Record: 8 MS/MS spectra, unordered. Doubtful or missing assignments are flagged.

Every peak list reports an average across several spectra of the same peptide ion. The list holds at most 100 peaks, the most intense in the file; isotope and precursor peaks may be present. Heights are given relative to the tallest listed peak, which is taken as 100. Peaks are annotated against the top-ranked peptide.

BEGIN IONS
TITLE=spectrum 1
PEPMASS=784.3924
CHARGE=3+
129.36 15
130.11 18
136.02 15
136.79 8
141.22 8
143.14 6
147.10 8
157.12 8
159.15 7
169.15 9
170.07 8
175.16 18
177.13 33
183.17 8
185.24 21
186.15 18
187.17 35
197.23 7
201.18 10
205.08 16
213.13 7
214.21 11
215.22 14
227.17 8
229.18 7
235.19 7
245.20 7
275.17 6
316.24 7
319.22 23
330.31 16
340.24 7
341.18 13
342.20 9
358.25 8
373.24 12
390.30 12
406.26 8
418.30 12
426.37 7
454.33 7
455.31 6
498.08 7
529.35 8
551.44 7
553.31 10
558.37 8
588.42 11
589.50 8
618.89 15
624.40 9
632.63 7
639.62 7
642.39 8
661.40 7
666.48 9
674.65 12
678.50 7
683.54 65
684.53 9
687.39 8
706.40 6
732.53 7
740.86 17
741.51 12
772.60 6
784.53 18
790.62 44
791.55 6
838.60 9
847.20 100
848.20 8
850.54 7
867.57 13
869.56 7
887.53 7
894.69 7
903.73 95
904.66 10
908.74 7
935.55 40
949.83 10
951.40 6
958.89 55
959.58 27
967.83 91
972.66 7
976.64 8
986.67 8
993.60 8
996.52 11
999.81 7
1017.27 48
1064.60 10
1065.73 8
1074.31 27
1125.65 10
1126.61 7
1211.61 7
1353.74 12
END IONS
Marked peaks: 175.16 y1 | 678.50 y5 | 993.60 y8 | 618.89 y10²⁺ | 683.54 y11²⁺ | 740.86 y12²⁺ | 790.62 y13²⁺ | 847.20 y14²⁺ | 903.73 y15²⁺ | 967.83 y16²⁺ | 1017.27 y17²⁺ | 1074.31 y18²⁺ | 205.08 b2 | 319.22 b3 | 418.30 b4 | 772.60 b7 | 986.67 b9 | 558.37 b10²⁺ | 661.40 y5-NH3 | 187.17 b2-H2O | 529.35 b5-NH3 | 642.39 b6-NH3 | 1211.61 b11-H2O | 177.13 a2
Possible peptides:
1. GFNVQILVDENEGEESIFRR (confidence 0.99)

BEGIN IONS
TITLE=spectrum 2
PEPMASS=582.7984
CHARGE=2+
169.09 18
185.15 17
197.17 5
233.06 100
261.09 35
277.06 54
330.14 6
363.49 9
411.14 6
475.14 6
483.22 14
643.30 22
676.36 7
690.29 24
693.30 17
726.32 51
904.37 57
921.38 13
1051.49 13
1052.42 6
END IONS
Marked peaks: 690.29 y6 | 904.37 y8 | 1051.49 y9 | 261.09 b2 | 475.14 b4 | 233.06 a2 | 1052.42 y9+i
Possible peptides:
1. IFVDTDADIR (confidence 0.90)

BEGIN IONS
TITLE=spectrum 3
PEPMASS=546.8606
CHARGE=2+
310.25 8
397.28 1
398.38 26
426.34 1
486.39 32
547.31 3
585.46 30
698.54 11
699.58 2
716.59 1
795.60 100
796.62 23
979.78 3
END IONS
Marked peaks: 486.39 y4 | 585.46 y5 | 698.54 y6 | 795.60 y7 | 398.38 y7²⁺ | 979.78 y9 | 699.58 y6+i | 796.62 y7+i
Possible peptides:
1. IAIPIVPTIR (confidence 0.99)

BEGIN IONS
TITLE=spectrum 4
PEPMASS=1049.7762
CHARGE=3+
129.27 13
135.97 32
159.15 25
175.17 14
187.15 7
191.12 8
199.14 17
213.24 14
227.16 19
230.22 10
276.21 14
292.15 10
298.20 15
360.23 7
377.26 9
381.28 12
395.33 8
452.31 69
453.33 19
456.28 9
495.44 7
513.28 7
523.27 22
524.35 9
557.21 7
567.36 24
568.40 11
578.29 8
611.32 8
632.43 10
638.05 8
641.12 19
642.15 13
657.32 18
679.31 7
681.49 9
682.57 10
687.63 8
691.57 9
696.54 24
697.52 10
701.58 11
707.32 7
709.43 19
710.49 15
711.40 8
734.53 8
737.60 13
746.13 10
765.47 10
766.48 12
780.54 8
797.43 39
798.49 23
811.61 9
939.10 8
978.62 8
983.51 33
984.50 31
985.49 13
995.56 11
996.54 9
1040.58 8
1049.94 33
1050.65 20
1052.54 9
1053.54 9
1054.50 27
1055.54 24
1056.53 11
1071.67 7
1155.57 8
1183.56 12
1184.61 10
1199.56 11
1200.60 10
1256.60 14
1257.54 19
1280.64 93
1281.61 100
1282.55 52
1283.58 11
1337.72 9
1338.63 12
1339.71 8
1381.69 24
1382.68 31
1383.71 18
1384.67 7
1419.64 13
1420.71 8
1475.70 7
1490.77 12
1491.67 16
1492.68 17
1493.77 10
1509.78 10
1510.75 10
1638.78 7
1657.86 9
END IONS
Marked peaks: 175.17 y1 | 395.33 y3 | 567.36 y5 | 797.43 y7 | 983.51 y8 | 1054.50 y9 | 1183.56 y10 | 1280.64 y11 | 1381.69 y12 | 691.57 y12²⁺ | 1509.78 y13 | 129.27 b2 | 381.28 b4 | 191.12 b4²⁺ | 523.27 b6 | 709.43 b7 | 766.48 b8 | 1257.54 b13 | 1491.67 b15 | 1638.78 b16 | 377.26 y3-H2O | 679.31 y6-NH3 | 1492.68 y13-NH3 | 737.60 b15-H2O²⁺ | 452.31 y4 or b5 | 135.97 imm. Y | 159.15 imm. W | 524.35 b6+i | 568.40 y5+i | 798.49 y7+i | 1184.61 y10+i | 1493.77 y13-NH3+i | 1510.75 y13+i
Possible peptides:
1. GAHDAAWGN(deam)DGFGYAFQTPEAWTEDGGYR (confidence 0.60)
2. GAHDAAWGNDGFGYAFQ(deam)TPEAWTEDGGYR (confidence 0.35)

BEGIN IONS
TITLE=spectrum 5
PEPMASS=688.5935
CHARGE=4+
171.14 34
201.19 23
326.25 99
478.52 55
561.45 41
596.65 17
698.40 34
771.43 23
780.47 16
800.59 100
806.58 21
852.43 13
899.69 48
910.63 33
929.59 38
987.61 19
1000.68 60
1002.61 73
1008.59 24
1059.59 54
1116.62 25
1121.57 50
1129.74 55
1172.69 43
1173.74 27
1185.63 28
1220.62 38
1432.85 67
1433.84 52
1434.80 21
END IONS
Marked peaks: 1059.59 y9 | 1172.69 y10 | 1432.85 y12 | 478.52 y12³⁺ | 1121.57 b10 | 561.45 b10²⁺ | 1220.62 b11 | 1173.74 y10+i | 1433.84 y12+i
Possible peptides:
1. GPEFHEPTPEVVPYLMEHGIMITK (confidence 0.60)

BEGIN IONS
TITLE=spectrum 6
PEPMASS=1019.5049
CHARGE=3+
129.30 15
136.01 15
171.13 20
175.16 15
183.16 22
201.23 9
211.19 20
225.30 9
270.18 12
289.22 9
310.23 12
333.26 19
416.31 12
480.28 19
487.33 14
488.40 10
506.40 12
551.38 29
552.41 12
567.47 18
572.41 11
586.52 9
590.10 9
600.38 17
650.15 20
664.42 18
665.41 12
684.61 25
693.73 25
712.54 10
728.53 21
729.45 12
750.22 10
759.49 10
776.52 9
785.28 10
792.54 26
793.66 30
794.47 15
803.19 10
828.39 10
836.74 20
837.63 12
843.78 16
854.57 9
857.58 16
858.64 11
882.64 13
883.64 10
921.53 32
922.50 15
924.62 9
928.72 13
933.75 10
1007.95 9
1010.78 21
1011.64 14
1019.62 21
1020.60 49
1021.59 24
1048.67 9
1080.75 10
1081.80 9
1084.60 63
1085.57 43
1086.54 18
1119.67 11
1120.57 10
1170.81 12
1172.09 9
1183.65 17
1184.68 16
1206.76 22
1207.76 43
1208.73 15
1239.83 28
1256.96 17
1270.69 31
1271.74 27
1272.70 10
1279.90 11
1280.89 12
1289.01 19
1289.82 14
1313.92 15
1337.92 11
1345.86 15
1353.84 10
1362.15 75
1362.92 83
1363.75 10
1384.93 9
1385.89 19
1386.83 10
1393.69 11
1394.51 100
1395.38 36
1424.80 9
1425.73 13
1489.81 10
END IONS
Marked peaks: 175.16 y1 | 333.26 y3 | 480.28 y4 | 551.38 y5 | 664.42 y6 | 792.54 y7 | 921.53 y8 | 1084.60 y9 | 1183.65 y10 | 1270.69 y11 | 1239.83 y21²⁺ | 1345.86 y23²⁺ | 1394.51 y24²⁺ | 171.13 b2 | 270.18 b3 | 933.75 b9 | 1080.75 b10 | 785.28 b14²⁺ | 1362.92 b24²⁺ | 928.72 b17-H2O²⁺ | 552.41 y5+i | 922.50 y8+i | 1085.57 y9+i | 1184.68 y10+i | 1271.74 y11+i
Possible peptides:
1. IGVPLVTRPFAQ(deam)C(cam)QSMSVYEQLAM(ox)GTR (confidence 0.40)
2. IGVPLVTRPFAQC(cam)Q(deam)SMSVYEQLAM(ox)GTR (confidence 0.35)
3. IGVPLVTRPFAQC(cam)QSMSVYEQ(deam)LAM(ox)GTR (confidence 0.20)

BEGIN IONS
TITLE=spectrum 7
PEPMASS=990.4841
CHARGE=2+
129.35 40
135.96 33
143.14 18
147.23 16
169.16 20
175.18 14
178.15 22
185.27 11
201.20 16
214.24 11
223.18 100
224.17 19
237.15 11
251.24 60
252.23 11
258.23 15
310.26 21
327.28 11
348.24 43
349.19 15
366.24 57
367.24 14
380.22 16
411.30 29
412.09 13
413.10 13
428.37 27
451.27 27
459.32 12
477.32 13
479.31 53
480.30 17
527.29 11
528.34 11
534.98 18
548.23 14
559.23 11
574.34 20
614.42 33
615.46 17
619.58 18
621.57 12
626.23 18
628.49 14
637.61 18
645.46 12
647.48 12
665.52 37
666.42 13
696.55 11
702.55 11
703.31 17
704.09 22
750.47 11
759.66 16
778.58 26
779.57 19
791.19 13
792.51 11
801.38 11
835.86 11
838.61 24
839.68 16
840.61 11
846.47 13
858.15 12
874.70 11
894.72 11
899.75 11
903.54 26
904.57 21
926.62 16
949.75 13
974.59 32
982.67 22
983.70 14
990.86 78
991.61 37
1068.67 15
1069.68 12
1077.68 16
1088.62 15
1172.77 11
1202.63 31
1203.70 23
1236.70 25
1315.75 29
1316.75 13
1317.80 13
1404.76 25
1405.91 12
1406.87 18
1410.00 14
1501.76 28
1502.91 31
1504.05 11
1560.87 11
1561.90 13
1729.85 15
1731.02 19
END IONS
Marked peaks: 147.23 y1 | 310.26 y2 | 411.30 y3 | 574.34 y4 | 645.46 y5 | 846.47 y7 | 903.54 y8 | 974.59 y9 | 1088.62 y10 | 1202.63 y11 | 1315.75 y12 | 1501.76 y13 | 1729.85 y15 | 251.24 b2 | 366.24 b3 | 479.31 b4 | 665.52 b5 | 778.58 b6 | 1077.68 b9 | 1406.87 b13 | 704.09 b13²⁺ | 348.24 b3-H2O | 647.48 b5-H2O | 223.18 a2 | 451.27 a4 | 750.47 a6 | 135.96 imm. Y | 367.24 b3+i | 480.30 b4+i | 666.42 b5+i | 1316.75 y12+i | 1502.91 y13+i | 1731.02 y15+i
Possible peptides:
1. HIDIWINNAGSNAYTYK (confidence 0.99)

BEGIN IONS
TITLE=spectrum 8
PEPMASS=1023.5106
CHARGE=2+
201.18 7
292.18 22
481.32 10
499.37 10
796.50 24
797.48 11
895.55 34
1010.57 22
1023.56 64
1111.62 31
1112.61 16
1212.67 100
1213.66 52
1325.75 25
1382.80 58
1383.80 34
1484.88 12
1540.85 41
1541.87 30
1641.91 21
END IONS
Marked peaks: 796.50 y7 | 895.55 y8 | 1010.57 y9 | 1111.62 y10 | 1212.67 y11 | 1325.75 y12 | 1382.80 y13 | 1540.85 y15 | 1641.91 y16 | 292.18 b3 | 797.48 y7+i | 1112.61 y10+i | 1213.66 y11+i | 1383.80 y13+i | 1541.87 y15+i
Possible peptides:
1. GFSLTGTGITTDVQTSYAAR (confidence 0.99)

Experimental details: Source organism: Zea mays. Fragmented by HCD. Fragment tolerance: 0.5 m/z.